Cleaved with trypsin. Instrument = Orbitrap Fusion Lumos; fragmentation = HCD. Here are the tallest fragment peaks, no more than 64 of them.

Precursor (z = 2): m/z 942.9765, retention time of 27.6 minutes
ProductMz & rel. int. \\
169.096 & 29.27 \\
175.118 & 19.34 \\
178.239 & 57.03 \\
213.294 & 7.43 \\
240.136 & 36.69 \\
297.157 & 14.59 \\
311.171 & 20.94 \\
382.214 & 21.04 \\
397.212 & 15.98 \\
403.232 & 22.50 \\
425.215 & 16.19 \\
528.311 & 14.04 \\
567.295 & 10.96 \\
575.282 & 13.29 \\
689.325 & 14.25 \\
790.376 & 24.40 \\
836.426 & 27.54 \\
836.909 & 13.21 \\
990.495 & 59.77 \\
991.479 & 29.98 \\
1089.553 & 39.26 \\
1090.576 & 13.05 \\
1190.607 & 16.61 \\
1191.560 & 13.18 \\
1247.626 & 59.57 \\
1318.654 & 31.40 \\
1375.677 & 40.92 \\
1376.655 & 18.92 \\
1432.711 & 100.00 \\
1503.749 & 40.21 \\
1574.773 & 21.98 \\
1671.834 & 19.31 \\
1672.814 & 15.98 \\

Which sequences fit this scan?
AAAPAAGGAGTVSLTNGDLDR
Match confidence: 99%

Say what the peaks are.
ion	m/z
internal AP	169.096
y1	175.118
internal AAP	240.136
internal PAAG	297.157
b4	311.171
b5	382.214
y3	403.232
internal PAAGGA	425.215
b8	567.295
y5	575.282
y6	689.325
y7	790.376
y18 2+	836.426
y9	990.495
y10	1089.553
y11	1190.607
y12	1247.626
y13	1318.654
y14	1375.677
y15	1432.711
y16	1503.749
y17	1574.773
y18	1671.834